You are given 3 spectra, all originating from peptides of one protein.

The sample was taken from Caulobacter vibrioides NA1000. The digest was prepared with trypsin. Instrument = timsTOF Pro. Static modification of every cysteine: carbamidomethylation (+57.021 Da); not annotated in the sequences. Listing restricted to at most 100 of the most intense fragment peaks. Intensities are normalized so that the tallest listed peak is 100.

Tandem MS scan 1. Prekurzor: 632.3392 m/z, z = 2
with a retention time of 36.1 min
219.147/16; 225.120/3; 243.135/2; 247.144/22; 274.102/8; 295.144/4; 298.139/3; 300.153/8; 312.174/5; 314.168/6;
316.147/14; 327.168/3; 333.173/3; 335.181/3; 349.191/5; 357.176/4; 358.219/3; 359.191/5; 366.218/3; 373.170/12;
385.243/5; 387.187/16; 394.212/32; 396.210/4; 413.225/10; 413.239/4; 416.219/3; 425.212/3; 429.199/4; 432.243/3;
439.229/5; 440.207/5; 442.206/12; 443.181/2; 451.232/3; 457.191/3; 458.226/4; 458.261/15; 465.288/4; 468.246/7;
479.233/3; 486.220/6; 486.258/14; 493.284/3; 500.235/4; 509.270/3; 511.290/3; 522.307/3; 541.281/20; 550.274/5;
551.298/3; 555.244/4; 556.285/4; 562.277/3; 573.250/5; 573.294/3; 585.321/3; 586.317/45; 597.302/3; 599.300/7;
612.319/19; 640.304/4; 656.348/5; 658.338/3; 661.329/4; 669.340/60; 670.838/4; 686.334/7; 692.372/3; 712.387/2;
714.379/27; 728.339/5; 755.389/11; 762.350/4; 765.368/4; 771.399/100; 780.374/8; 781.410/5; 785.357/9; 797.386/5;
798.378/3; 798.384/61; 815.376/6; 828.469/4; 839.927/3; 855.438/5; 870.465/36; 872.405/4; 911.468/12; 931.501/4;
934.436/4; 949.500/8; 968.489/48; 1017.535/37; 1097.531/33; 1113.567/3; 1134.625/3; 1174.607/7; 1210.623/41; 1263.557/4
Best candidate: VFFVGGAPGVGEK
Conf.: confident
Fragment matches: 333.173 -> y3, 432.243 -> y4, 586.317 -> y6, 714.379 -> y8, 771.399 -> y9, 870.465 -> y10, 1017.535 -> y11, 509.270 -> y11++, 247.144 -> b2, 394.212 -> b3, 493.284 -> b4, 931.501 -> b10, 316.147 -> y3-NH3, 219.147 -> a2, 366.218 -> a3, 465.288 -> a4, 451.232 -> int FFVG
Further peaks fit a co-eluting peptide: LSDAVAELEGIEGAQTHR, charge 3, m/z 632.65; its peaks: 387.187 -> b4, 413.225 -> y3, 486.258 -> b5, 541.281 -> y4, 612.319 -> y5, 669.340 -> y6, 686.334 -> b7, 798.384 -> y7, 911.468 -> y8, 968.489 -> y9, 1097.531 -> y10

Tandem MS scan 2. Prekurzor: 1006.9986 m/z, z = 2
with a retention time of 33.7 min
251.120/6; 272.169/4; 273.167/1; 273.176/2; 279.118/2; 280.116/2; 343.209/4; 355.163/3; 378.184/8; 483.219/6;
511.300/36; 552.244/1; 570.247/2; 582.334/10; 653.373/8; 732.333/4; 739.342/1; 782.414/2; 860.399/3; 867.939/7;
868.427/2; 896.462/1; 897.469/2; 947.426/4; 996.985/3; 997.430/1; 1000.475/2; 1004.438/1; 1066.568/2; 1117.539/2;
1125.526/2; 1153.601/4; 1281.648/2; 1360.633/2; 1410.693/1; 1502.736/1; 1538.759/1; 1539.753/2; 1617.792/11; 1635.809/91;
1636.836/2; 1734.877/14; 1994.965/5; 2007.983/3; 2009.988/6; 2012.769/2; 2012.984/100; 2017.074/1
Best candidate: MFVPQEQSGLNEAAPAAPR
Conf.: confident
Fragment matches: 272.169 -> y2, 343.209 -> y3, 511.300 -> y5, 582.334 -> y6, 653.373 -> y7, 782.414 -> y8, 896.462 -> y9, 1066.568 -> y11, 1153.601 -> y12, 1281.648 -> y13, 1410.693 -> y14, 1538.759 -> y15, 1635.809 -> y16, 1734.877 -> y17, 867.939 -> y17++, 279.118 -> b2, 378.184 -> b3, 732.333 -> b6, 860.399 -> b7, 947.426 -> b8, 1004.438 -> b9, 1117.539 -> b10, 1360.633 -> b12, 1617.792 -> y16-H2O, 251.120 -> a2, 2012.984 -> precursor, 355.163 -> int PQE, 483.219 -> int PQEQ, 1539.753 -> y15 isotope

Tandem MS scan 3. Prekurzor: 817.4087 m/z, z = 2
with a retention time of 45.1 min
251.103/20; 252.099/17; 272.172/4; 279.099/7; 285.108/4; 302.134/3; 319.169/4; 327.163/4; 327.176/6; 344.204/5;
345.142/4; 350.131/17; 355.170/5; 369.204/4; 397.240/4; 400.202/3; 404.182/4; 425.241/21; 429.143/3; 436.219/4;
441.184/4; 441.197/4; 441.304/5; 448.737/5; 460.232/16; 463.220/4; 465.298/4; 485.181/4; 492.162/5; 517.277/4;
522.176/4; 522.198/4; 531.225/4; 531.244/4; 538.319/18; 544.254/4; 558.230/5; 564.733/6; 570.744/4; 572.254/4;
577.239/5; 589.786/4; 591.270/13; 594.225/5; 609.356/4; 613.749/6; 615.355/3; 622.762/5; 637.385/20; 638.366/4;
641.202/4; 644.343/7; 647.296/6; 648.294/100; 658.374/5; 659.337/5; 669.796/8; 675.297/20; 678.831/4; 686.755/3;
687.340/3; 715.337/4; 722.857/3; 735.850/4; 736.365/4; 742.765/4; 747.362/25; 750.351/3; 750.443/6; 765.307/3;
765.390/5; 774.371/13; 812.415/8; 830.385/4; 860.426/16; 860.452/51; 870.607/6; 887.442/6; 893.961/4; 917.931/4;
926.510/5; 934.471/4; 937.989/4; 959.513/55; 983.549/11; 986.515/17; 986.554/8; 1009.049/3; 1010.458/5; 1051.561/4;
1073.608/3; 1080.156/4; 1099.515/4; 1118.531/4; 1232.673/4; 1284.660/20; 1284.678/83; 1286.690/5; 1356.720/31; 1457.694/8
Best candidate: DYAPDIVLVGMGMPR
Conf.: confident
Fragment matches: 272.172 -> y2, 460.232 -> y4, 591.270 -> y5, 648.294 -> y6, 747.362 -> y7, 860.452 -> y8, 959.513 -> y9, 1284.678 -> y12, 279.099 -> b2, 350.131 -> b3, 675.297 -> b6, 774.371 -> b7, 887.442 -> b8, 986.515 -> b9, 251.103 -> a2, 425.241 -> int PDIV, 538.319 -> int PDIVL

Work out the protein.
WecG/TagA-family glycosyltransferase HfsJ (hfsJ, A0A0H3C3R6).

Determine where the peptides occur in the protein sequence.
MFVPQEQSGLNEAAPAAPR (1-19), VFFVGGAPGVGEK (134-146), DYAPDIVLVGMGMPR (185-199).

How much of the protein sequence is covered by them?
Sequence coverage is 15% (47 of 306 residues).